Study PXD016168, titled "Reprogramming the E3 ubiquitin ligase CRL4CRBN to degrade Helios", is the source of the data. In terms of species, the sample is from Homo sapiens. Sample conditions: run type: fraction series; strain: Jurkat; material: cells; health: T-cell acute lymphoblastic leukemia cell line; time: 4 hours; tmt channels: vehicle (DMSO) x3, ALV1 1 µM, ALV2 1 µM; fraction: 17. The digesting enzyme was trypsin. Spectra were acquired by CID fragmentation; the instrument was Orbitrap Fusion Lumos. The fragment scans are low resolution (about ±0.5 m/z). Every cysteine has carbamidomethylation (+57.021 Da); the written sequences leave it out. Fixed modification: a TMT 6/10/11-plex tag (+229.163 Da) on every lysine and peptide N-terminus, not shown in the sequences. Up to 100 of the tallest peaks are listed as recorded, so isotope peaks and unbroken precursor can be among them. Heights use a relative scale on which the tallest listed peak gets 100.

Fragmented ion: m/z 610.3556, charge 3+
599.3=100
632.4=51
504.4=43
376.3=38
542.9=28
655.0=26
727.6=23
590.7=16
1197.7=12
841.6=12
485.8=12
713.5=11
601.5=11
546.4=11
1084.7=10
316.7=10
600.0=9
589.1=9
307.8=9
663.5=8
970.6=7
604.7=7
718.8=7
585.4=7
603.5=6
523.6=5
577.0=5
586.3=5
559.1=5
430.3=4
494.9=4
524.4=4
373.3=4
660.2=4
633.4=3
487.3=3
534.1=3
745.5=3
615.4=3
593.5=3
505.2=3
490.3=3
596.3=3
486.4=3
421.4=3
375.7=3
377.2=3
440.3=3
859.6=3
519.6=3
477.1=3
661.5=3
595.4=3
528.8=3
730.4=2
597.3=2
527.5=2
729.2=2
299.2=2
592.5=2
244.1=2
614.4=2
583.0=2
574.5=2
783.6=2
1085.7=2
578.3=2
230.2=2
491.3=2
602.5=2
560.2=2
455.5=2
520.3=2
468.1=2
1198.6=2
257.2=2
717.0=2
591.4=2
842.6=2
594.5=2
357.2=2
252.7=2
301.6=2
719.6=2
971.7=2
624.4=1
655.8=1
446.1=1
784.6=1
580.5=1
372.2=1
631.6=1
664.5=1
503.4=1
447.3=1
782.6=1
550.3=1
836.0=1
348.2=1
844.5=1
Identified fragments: [(376.3, "y1"), (504.4, "y2"), (632.4, "y3"), (316.7, "y3²⁺"), (745.5, "y4"), (373.3, "y4²⁺"), (859.6, "y5"), (430.3, "y5²⁺"), (494.9, "y6²⁺"), (559.1, "y7²⁺"), (440.3, "b2"), (527.5, "b3"), (713.5, "b5"), (841.6, "b6"), (970.6, "b7"), (1084.7, "b8"), (542.9, "b8²⁺"), (1197.7, "b9"), (599.3, "b9²⁺"), (663.5, "b10²⁺"), (487.3, "y2-NH3"), (615.4, "y3-NH3"), (307.8, "b4²⁺ or y3-H2O²⁺"), (485.8, "b7²⁺ or y6-H2O²⁺"), (727.6, "b11²⁺ or y4-H2O"), (377.2, "y1 iso1"), (505.2, "y2 iso1"), (633.4, "y3 iso1"), (842.6, "b6 iso1"), (971.7, "b7 iso1"), (1085.7, "b8 iso1"), (1198.6, "b9 iso1")]
Best candidate: PLSSVQENIQQK (confidence 0.99)
PTMs: only the fixed ones
Molecular formula: C74[13C]8H139N19[15N]2O25
Calculated monoisotopic mass: 1828.0460 Da
Error: -0.6 ppm
Backbone bonds with an ion: 9 of 11
Protein: Kinesin-like protein KIF11 (KIF11, P52732)
Residues: 746-757
Organism: Homo sapiens
Observed mass: 1828.045 Da
Order not shown by the fragments: P1-L2, S4-V5